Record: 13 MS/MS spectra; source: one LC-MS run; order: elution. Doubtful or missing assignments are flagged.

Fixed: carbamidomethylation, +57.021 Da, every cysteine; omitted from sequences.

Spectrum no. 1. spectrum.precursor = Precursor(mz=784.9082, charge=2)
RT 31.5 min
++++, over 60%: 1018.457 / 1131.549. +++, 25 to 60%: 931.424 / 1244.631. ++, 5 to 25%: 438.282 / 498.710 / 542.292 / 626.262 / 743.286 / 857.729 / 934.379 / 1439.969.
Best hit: NPLLISGEANENAAR (strong, 90%)
Mods: none
Chemical formula: C65H109N21O24
Mass error: +4.1 ppm
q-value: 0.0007
Annotation: y10 (1018.46), y11 (1131.55), y12 (1244.63), y9 (931.42)

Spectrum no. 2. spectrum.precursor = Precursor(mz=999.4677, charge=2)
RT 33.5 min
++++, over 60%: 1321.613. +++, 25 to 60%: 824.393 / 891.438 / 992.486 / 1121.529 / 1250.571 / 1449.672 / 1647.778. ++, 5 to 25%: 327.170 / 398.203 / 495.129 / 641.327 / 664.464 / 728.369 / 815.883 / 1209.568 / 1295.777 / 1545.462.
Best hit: GYDVGQKEECLGICEIK (weak, 40%) / GYDVGQKEECLGLCEIK (weak, 40%)
Leucine and isoleucine cannot be told apart here.
Annotation for the leading candidate: y10 (1250.57), b13 (1449.67), y9 (1121.53), y8 (992.49)

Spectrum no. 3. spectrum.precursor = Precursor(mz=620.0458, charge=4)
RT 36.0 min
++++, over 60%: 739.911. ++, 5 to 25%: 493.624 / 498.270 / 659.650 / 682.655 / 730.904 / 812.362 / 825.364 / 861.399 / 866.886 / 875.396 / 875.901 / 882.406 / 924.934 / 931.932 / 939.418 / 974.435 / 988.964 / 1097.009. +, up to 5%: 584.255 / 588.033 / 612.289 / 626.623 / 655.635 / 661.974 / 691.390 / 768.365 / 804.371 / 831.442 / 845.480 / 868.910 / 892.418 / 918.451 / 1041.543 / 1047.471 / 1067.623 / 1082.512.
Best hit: no confident match

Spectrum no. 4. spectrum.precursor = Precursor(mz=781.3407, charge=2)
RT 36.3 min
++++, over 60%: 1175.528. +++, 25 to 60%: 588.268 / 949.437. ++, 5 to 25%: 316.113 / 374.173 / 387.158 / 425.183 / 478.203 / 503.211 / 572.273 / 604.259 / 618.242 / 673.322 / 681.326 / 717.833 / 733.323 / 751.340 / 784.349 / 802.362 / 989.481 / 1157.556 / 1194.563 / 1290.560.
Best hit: unidentified

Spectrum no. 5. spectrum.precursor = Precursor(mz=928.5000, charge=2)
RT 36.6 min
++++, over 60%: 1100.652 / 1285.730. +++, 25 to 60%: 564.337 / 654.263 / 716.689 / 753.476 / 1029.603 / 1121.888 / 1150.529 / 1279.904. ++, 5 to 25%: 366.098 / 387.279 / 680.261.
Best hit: IEAQENAASNAASVILVR (weak, 60%)
Annotation: y13 (1285.73), y11 (1100.65), y10 (1029.60), y3 (387.28)

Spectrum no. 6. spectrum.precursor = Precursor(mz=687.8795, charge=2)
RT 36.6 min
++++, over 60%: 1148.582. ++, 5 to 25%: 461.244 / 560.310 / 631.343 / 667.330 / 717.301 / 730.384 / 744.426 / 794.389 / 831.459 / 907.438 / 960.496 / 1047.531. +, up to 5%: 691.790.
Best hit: LITSESIEVLDR (strong, 90%)
Mods: none
Chemical formula: C59H103N15O22
Mass error: +3.1 ppm
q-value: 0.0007
Annotation: y10 (1148.58), y9 (1047.53), y7 (831.46), y8 (960.50), y5 (631.34), b7 (744.43)

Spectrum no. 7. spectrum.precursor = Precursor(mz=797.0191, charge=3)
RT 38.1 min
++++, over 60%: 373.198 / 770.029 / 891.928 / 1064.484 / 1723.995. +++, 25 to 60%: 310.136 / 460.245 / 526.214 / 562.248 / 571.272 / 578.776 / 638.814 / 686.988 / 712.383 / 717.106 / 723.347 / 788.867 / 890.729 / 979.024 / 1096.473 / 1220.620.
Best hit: none found

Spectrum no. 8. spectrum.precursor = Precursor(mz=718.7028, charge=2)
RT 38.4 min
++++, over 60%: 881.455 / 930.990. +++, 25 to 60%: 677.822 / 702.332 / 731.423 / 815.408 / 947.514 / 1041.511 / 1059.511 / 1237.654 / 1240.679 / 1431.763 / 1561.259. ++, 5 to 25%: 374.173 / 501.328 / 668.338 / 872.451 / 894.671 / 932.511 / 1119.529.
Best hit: none found

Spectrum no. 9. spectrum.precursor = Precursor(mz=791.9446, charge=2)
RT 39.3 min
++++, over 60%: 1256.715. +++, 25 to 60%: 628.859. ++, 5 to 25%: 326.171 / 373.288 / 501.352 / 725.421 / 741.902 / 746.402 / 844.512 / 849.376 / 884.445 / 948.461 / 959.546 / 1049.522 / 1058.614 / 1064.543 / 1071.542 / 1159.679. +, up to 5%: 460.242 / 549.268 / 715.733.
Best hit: no peptide assigned
Several fragments fit a peptide of similar m/z: VPEPTVDETIQILK (2+, m/z 791.44): b3 (326.17), y7 (844.51), y8 (959.55), y9 (1058.61), y11 (1256.72)

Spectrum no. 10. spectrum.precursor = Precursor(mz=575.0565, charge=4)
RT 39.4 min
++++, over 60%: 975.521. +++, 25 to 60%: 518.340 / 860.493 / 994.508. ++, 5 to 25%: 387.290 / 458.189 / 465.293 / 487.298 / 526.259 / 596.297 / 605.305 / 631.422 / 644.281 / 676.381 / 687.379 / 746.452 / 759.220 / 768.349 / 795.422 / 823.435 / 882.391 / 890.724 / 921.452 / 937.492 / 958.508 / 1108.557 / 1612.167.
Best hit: no peptide assigned

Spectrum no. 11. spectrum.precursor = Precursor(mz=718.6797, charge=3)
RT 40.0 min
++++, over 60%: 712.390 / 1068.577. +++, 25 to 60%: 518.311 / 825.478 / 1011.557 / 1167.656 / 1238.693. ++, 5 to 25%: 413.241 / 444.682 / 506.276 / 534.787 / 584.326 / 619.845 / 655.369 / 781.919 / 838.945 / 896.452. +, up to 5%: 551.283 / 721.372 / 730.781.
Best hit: unidentified
Several fragments fit a peptide of similar m/z: AGSMDNGDGIAVGWLGHPVFR (3+, m/z 719.35): y4 (518.31), y5 (655.37), y6 (712.39), y7 (825.48), y8 (1011.56), y9 (1068.58)

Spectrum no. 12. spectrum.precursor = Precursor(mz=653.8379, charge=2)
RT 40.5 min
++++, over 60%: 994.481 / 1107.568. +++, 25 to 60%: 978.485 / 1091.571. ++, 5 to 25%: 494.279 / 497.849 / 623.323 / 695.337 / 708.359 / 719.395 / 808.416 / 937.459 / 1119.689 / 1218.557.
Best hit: SAGLNRTGKSCR (moderate, 75%)
Annotation: y9 (1091.57), y8 (978.49), y6 (708.36)

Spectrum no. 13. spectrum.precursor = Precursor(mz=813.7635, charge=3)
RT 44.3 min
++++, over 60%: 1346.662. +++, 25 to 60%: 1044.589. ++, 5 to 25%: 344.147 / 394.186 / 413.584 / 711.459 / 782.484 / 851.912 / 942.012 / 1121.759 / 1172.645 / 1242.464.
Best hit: M[Oxidation]FVYPVIVKPDEDIEVFLNR (weak, 60%)
Annotation: y11 (1346.66), b3 (394.19), b10-H2O (1172.65), y16++ (942.01)

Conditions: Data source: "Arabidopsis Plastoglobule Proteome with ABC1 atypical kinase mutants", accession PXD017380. Material from Arabidopsis thaliana was analysed. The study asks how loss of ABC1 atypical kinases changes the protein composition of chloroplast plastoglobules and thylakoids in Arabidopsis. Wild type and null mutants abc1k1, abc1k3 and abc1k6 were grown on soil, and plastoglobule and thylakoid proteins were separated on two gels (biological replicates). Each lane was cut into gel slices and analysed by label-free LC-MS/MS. Sample conditions: strain: Col-0; time: 2.5 weeks growth; medium: soil, 16 hour photoperiod. The proteins had been digested by trypsin. Acquisition instrument: Q Exactive.